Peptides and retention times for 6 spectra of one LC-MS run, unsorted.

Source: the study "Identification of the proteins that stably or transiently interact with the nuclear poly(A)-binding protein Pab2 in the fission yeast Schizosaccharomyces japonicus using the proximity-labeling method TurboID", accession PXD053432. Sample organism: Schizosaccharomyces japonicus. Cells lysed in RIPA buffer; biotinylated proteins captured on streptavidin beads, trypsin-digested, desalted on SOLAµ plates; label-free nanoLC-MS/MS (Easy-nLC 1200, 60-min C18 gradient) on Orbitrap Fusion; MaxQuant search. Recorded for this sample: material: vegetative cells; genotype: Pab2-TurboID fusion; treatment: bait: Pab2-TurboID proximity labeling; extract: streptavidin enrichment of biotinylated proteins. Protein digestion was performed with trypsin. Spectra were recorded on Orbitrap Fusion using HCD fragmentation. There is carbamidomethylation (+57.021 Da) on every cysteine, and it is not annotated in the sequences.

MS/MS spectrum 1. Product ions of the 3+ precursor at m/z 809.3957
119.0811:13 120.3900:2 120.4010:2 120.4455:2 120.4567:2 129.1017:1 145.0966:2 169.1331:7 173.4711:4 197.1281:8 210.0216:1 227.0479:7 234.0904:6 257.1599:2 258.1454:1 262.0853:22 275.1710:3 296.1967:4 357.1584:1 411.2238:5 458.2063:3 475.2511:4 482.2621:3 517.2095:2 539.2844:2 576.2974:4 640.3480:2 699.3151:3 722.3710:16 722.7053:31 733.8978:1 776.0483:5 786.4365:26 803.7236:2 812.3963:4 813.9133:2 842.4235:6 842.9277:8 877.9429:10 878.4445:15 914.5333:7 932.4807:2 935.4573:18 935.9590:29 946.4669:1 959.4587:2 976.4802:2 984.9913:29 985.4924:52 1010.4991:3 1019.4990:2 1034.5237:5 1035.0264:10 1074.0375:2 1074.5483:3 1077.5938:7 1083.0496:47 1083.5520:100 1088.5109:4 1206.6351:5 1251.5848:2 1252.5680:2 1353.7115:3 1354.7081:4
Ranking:
1) TCPVVDAGCLFEYKPLTAEQK, probability 99%
Annotated peaks:
275.17 → y2
475.25 → y4
576.30 → y5
786.44 → y7
914.53 → y8
1077.59 → y9
1206.64 → y10
1353.71 → y11
733.90 → y12 2+
813.91 → y13 2+
842.42 → y14 2+
877.94 → y15 2+
935.46 → y16 2+
984.99 → y17 2+
1034.52 → y18 2+
1083.05 → y19 2+
722.37 → y19 3+
262.09 → b2
458.21 → b4
129.10 → y1-H2O
257.16 → y2-H2O
258.15 → y2-NH3
1074.04 → y19-H2O 2+
234.09 → a2
803.72 → p-NH3 3+
296.20 → int. PVV
357.16 → int. CPV
411.22 → int. PVVD
482.26 → int. PVVDA
539.28 → int. PVVDAG
722.71 → y19 3+ isotope
842.93 → y14 2+ isotope
878.44 → y15 2+ isotope
935.96 → y16 2+ isotope
985.49 → y17 2+ isotope
1035.03 → y18 2+ isotope
1074.55 → y19-H2O 2+ isotope
1083.55 → y19 2+ isotope
1354.71 → y11 isotope
RT (min): 48.4

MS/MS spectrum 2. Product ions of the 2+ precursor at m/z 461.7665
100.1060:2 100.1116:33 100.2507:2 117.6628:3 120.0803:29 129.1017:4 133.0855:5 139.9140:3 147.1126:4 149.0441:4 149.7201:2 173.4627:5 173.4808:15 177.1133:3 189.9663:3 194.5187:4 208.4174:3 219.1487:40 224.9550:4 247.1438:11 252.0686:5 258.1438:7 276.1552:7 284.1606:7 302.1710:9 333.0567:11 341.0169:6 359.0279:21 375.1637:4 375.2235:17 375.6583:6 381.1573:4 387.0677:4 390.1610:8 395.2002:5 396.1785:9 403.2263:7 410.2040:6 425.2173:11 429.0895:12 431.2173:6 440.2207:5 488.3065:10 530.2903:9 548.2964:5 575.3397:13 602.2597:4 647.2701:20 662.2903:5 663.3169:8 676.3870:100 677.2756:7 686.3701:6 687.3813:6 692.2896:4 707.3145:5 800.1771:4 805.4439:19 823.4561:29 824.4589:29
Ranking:
1) VFTSIVEK, probability 99%
Annotated peaks:
147.11 → y1
276.16 → y2
375.22 → y3
488.31 → y4
575.34 → y5
676.39 → y6
823.46 → y7
247.14 → b2
129.10 → y1-H2O
258.14 → y2-H2O
805.44 → y7-H2O
403.23 → y7-H2O 2+
219.15 → a2
284.16 → int. TSI-H2O
302.17 → int. TSI
120.08 → imm(F)
824.46 → y7 isotope
RT (min): 29.4

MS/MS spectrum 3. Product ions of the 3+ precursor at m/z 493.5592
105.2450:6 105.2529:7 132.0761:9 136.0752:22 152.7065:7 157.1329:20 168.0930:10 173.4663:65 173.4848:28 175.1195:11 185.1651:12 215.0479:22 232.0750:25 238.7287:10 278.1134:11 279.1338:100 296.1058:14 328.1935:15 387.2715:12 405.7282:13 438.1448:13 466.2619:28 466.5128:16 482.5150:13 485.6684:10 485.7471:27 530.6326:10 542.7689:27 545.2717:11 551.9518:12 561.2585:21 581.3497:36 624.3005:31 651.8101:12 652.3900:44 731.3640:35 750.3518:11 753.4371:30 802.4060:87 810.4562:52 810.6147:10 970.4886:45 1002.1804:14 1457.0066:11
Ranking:
1) ACYNCGTAGHLVR, probability 99%
Annotated peaks:
175.12 → y1
387.27 → y3
581.35 → y5
652.39 → y6
753.44 → y7
810.46 → y8
405.73 → y8 2+
970.49 → y9
485.75 → y9 2+
542.77 → y10 2+
624.30 → y11 2+
232.08 → b2
438.14 → int. CYN
136.08 → imm(Y)
RT (min): 21.4

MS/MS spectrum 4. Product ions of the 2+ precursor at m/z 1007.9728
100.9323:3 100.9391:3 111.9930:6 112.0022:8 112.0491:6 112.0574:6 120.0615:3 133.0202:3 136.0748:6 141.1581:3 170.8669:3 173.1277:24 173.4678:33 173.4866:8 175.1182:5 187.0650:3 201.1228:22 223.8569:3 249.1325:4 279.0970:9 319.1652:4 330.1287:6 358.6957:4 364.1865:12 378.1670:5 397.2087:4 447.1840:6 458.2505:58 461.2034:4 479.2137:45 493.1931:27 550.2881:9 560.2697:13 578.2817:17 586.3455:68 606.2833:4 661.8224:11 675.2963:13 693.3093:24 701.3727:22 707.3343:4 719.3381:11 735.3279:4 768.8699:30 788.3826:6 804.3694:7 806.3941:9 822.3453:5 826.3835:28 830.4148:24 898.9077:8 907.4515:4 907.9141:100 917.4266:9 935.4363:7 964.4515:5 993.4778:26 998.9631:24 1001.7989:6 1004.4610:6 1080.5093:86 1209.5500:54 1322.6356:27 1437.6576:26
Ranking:
1) SIYDVDLESYEDKPWR, probability 99%
Annotated peaks:
175.12 → y1
458.25 → y3
586.35 → y4
701.37 → y5
830.41 → y6
993.48 → y7
1080.51 → y8
1209.55 → y9
1322.64 → y10
661.82 → y10 2+
1437.66 → y11
719.34 → y11 2+
768.87 → y12 2+
826.38 → y13 2+
907.91 → y14 2+
964.45 → y15 2+
201.12 → b2
364.19 → b3
479.21 → b4
578.28 → b5
693.31 → b6
806.39 → b7
935.44 → b8
898.91 → y14-H2O 2+
461.20 → b4-H2O
560.27 → b5-H2O
675.30 → b6-H2O
788.38 → b7-H2O
917.43 → b8-H2O
1004.46 → b9-H2O
173.13 → a2
550.29 → a5
998.96 → p-H2O 2+
279.10 → int. YD
330.13 → int. DVD
378.17 → int. YDV
493.19 → int. YDVD
136.07 → imm(Y)
RT (min): 47.8

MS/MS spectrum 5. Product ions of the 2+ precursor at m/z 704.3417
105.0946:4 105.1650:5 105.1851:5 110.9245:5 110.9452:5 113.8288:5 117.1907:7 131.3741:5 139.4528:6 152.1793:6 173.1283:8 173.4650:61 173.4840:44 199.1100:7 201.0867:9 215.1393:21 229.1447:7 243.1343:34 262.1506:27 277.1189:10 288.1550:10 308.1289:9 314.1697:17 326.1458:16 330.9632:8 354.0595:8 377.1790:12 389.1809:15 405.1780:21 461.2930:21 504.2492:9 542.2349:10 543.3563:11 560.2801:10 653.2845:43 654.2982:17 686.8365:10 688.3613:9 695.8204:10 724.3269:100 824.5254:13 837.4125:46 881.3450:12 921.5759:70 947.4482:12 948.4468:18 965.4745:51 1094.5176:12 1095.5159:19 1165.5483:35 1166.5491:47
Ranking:
1) LEAEQLAFEDSR, probability 99%
Annotated peaks:
262.15 → y2
377.18 → y3
653.28 → y5
724.33 → y6
837.41 → y7
965.47 → y8
1094.52 → y9
1165.55 → y10
243.13 → b2
314.17 → b3
947.45 → y8-H2O
948.45 → y8-NH3
215.14 → a2
695.82 → p-NH3 2+
201.09 → int. EA
277.12 → int. FE
1166.55 → y10 isotope
RT (min): 38.2

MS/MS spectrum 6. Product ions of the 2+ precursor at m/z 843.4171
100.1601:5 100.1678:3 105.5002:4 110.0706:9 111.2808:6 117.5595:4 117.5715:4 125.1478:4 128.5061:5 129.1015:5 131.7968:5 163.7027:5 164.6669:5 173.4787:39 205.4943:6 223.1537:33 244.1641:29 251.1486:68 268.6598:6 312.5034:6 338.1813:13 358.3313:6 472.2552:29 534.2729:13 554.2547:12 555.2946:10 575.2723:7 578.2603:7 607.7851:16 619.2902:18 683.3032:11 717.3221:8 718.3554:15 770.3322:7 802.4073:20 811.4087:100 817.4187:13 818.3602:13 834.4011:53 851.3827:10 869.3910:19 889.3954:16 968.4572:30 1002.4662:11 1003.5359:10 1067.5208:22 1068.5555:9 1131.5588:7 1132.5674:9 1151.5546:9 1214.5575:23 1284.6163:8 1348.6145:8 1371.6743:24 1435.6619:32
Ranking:
1) HLSSEESVVVM[Oxidation]PMPK, probability 99%
Annotated peaks:
244.16 → y2
472.26 → y4
619.29 → y5
718.36 → y6
817.42 → y7
1003.54 → y9
1132.57 → y10
1348.61 → y12
1435.66 → y13
251.15 → b2
338.18 → b3
554.25 → b5
683.30 → b6
770.33 → b7
869.39 → b8
968.46 → b9
1067.52 → b10
534.27 → b10 2+
1214.56 → b11
607.79 → b11 2+
129.10 → y1-H2O
555.29 → y5-CH4SO
1371.67 → y13-CH4SO
851.38 → b8-H2O
223.15 → a2
811.41 → p-CH4SO 2+
834.40 → p-H2O 2+
110.07 → imm(H)
RT (min): 29.6